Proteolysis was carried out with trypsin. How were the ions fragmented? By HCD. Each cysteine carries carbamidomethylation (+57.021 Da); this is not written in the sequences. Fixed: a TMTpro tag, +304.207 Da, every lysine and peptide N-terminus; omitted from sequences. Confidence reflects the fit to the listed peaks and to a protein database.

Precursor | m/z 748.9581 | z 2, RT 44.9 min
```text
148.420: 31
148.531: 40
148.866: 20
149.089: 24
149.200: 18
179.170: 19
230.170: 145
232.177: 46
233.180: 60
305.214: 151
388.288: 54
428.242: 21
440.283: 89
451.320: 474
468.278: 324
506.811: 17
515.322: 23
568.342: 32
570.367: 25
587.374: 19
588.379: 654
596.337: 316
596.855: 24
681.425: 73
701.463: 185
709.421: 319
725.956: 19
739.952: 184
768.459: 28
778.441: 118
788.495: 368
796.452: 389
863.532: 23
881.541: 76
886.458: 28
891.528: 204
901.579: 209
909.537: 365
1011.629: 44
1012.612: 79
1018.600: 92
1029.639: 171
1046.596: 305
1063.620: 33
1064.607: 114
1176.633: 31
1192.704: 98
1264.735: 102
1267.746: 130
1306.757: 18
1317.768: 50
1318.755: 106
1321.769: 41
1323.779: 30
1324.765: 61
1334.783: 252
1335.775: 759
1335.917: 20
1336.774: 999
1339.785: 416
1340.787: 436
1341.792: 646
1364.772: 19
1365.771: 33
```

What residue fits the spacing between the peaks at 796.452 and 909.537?
That is a gap of 113.085, so it matches leucine or isoleucine (L/I) (residue mass 113.084).

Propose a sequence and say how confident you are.
  YQLSIHK (99%)

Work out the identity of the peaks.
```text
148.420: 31 unknown
148.531: 40 unknown
148.866: 20 unknown
149.089: 24 unknown
149.200: 18 unknown
179.170: 19 unknown
230.170: 145 unknown
232.177: 46 unknown
233.180: 60 unknown
305.214: 151 tag ion
388.288: 54 unknown
428.242: 21 unknown
440.283: 89 a1
451.320: 474 y1
468.278: 324 b1
506.811: 17 y6-NH3 2+
515.322: 23 y6 2+
568.342: 32 a2
570.367: 25 y2-H2O
587.374: 19 unknown
588.379: 654 y2
596.337: 316 b2
596.855: 24 unknown
681.425: 73 a3
701.463: 185 y3
709.421: 319 b3
725.956: 19 unknown
739.952: 184 prec-H2O 2+
768.459: 28 a4
778.441: 118 b4-H2O
788.495: 368 y4
796.452: 389 b4
863.532: 23 unknown
881.541: 76 a5
886.458: 28 unknown
891.528: 204 b5-H2O
901.579: 209 y5
909.537: 365 b5
1011.629: 44 y6-H2O
1012.612: 79 y6-NH3
1018.600: 92 a6
1029.639: 171 y6
1046.596: 305 b6
1063.620: 33 unknown
1064.607: 114 unknown
1176.633: 31 unknown
1192.704: 98 unknown
1264.735: 102 unknown
1267.746: 130 unknown
1306.757: 18 unknown
1317.768: 50 unknown
1318.755: 106 unknown
1321.769: 41 unknown
1323.779: 30 unknown
1324.765: 61 unknown
1334.783: 252 unknown
1335.775: 759 unknown
1335.917: 20 unknown
1336.774: 999 unknown
1339.785: 416 unknown
1340.787: 436 unknown
1341.792: 646 unknown
1364.772: 19 unknown
1365.771: 33 unknown
```

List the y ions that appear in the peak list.
y1, y2, y3, y4, y5 and y6.

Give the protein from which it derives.
Sodium/potassium-transporting ATPase subunit alpha-1 (Atp1a1, Q8VDN2), residues 488 to 494.

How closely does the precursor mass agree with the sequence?
Theoretical m/z = 748.9577, thus error = +0.6 ppm.